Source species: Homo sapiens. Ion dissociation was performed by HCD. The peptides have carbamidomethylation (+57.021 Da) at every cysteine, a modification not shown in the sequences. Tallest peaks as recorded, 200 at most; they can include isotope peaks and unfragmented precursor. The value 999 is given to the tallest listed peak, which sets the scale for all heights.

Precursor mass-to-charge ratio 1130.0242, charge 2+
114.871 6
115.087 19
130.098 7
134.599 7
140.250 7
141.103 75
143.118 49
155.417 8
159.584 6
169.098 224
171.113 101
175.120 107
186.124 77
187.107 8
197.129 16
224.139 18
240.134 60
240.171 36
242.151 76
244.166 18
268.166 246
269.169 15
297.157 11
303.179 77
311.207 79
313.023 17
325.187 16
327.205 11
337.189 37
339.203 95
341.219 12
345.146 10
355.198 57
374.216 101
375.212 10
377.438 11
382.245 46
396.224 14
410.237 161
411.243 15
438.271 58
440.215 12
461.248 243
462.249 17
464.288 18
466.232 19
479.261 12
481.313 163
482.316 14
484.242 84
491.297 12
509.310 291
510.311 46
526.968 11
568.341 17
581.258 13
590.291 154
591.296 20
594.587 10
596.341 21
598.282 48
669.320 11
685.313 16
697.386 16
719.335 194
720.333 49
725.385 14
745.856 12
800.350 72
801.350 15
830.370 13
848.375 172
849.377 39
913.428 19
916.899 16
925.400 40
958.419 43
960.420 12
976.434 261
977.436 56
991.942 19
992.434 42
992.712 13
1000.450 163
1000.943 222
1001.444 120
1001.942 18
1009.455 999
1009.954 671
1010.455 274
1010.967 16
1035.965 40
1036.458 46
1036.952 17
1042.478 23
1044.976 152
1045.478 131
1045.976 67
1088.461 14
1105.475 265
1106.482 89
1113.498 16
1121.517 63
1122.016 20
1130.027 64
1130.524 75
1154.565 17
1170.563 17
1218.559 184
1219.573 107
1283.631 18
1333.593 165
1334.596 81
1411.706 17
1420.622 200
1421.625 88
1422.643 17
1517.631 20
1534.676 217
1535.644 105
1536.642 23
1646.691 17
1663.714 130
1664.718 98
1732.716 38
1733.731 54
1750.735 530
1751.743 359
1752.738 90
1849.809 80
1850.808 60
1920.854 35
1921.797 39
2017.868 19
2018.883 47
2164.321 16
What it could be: {"GLAPAVSENSDLEQEEESAQR": "near certain, 99%"}
Mods: none; Elemental formula: C91H147N27O40; Theoretical neutral mass: 2258.0299 Da; Residues the ladder does not order: G1-L2
Annotated peaks: 141.103 = int. AP-28, 143.118 = a2, 169.098 = int. AP, 171.113 = b2, 175.120 = y1, 187.107 = int. VS, 224.139 = b3-18, 240.134 = int. APA, 242.151 = b3, 268.166 = int. PAV, 269.169 = int. PAV isotope, 303.179 = y2, 311.207 = a4, 339.203 = b4, 355.198 = int. PAVS, 374.216 = y3, 382.245 = a5, 410.237 = b5, 411.243 = b5 isotope, 461.248 = y4, 462.249 = y4 isotope, 481.313 = a6, 482.316 = a6 isotope, 484.242 = int. PAVSE, 491.297 = b6-18, 509.310 = b6, 510.311 = b6 isotope, 590.291 = y5, 591.296 = y5 isotope, 596.341 = b7, 598.282 = int. PAVSEN, 697.386 = a8, 719.335 = y6, 720.333 = y6 isotope, 725.385 = b8, 830.370 = y7-18, 848.375 = y7, 849.377 = y7 isotope, 916.899 = y16-17^2+, 925.400 = y16^2+, 958.419 = y8-18, 976.434 = y8, 977.436 = y8 isotope, 1000.450 = y18-18^2+, 1000.943 = y18-17^2+, 1001.444 = y18-17^2+ isotope, 1001.942 = y18-17^2+ 2nd isotope, 1009.455 = y18^2+, 1009.954 = y18^2+ isotope, 1010.455 = y18^2+ 2nd isotope, 1035.965 = y19-18^2+, 1036.458 = y19-18^2+ isotope, 1036.952 = y19-18^2+ 2nd isotope, 1044.976 = y19^2+, 1045.478 = y19^2+ isotope, 1045.976 = y19^2+ 2nd isotope, 1088.461 = y9-17, 1105.475 = y9, 1106.482 = y9 isotope, 1121.517 = p-17^2+, 1122.016 = p-17^2+ isotope, 1130.027 = p^2+, 1130.524 = p^2+ isotope, 1154.565 = b12, 1218.559 = y10, 1219.573 = y10 isotope, 1283.631 = b13, 1333.593 = y11, 1334.596 = y11 isotope, 1420.622 = y12, 1421.625 = y12 isotope, 1517.631 = y13-17, 1534.676 = y13, 1646.691 = y14-17, 1663.714 = y14, 1664.718 = y14 isotope, 1732.716 = y15-18, 1733.731 = y15-17, 1750.735 = y15, 1751.743 = y15 isotope, 1752.738 = y15 2nd isotope, 1849.809 = y16, 1850.808 = y16 isotope, 1920.854 = y17